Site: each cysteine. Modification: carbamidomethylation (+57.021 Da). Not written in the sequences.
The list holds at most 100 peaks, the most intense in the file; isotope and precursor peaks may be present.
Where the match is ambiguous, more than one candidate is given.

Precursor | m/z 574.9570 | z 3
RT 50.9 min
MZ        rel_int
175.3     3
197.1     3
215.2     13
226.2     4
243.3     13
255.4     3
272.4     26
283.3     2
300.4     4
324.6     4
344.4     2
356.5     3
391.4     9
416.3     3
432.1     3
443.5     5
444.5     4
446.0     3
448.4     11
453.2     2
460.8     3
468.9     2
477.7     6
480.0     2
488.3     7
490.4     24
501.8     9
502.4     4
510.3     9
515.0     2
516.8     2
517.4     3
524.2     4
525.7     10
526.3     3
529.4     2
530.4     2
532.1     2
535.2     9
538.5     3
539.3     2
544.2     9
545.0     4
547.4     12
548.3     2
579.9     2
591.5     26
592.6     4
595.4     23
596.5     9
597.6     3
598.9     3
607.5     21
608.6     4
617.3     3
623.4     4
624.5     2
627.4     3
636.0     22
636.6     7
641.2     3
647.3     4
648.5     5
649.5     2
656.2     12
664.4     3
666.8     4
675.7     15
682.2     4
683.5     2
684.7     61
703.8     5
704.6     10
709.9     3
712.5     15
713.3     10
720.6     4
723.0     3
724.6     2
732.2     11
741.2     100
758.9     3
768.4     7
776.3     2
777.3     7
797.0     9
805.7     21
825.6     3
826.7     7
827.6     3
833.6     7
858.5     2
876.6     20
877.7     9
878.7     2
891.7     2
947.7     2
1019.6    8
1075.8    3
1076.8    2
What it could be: no confident match

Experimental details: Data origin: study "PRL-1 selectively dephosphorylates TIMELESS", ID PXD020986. Organism of origin: Drosophila melanogaster. S2 cells transfected with kinases, tagged TIM/PER and PRL-1 or PRL-1 dsRNA; copper induction, MG132 and cycloheximide; immunoprecipitation, SDS-PAGE band excision, in-gel digestion; LTQ Orbitrap Elite phosphosite identification (Proteome Discoverer msf results). Experimental condition: strain: S2; material: cells, immunoprecipitated gel band. Peptides were generated by digestion with trypsin. MS instrument: LTQ Orbitrap Elite | fragmentation: CID. MS2 resolution: low (0.5 m/z tolerance).